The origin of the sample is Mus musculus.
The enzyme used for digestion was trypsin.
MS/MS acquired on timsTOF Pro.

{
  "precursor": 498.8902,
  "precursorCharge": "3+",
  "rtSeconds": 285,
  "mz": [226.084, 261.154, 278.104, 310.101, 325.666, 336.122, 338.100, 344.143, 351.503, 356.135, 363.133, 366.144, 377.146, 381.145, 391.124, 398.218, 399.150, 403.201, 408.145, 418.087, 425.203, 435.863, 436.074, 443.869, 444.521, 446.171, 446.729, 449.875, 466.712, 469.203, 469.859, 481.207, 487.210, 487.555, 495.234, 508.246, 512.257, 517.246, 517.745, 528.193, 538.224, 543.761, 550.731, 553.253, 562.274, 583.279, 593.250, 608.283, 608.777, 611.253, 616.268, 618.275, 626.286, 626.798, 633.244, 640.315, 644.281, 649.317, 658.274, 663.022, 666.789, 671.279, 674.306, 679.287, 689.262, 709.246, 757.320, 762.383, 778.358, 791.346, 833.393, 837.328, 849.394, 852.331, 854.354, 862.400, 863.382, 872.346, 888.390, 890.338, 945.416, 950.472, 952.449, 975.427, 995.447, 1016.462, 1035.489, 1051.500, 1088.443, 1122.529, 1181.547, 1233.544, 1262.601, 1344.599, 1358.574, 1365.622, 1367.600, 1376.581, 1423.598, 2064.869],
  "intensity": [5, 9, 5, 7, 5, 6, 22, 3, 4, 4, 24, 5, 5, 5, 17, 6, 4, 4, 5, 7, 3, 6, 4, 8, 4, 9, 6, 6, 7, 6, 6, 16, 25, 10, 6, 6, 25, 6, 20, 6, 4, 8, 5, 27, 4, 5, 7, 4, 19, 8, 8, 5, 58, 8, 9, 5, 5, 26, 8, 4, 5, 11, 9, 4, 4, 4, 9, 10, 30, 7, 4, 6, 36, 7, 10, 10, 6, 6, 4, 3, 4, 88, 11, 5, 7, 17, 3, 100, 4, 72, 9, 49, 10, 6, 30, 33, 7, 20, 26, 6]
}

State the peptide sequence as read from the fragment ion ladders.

Precursor record: m/z 498.8902 | charge 3+ | neutral mass 1493.649 Da.

y series, C-terminal residue first, counted from water plus a proton (19.018):
y2 261.154: +242.136 = perhaps E + L/I, or K + N (order unknown)
y3 398.218: +137.064 = H
y4 512.257: +114.039 = N
y5 649.317: +137.060 = H
y6 778.358: +129.041 = E
y7 849.394: +71.036 = A
y9 1051.500: +202.106 = maybe T + T
y10 1122.529: +71.029 = A
y12 1365.622: +243.093 = perhaps D + Q, or E + N, or G + W (order unknown)
Subtracting the last y ion from MH+: 129.03 = E

Combined: E<243.093>A<202.106>AEHNH<242.136>. These steps give only the mass of each gap.

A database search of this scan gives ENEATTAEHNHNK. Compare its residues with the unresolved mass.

243.093: NE, 243.086 by calculation
202.106: TT, 202.095 by calculation
242.136: NK, 242.138 by calculation
The whole peptide comes to 1493.649 Da, against 1493.649 measured.

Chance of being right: 0.99
Interpreted peaks: {"y2 +NK": 261.154, "y3 +H": 398.218, "y4 +N": 512.257, "y5 +H": 649.317, "y6 +E": 778.358, "y7 +A": 849.394, "y7++": 425.203, "y9 +TT": 1051.500, "y10 +A": 1122.529, "y11++ +E": 626.286, "y12 +N": 1365.622, "y4-NH3": 495.234, "y8-H2O++": 466.712, "y9-H2O++": 517.246, "y9-NH3++": 517.745, "y10-NH3++": 553.253, "y11-H2O": 1233.544, "y12-H2O++": 674.306, "b2-H2O": 226.084, "b5-NH3": 528.193}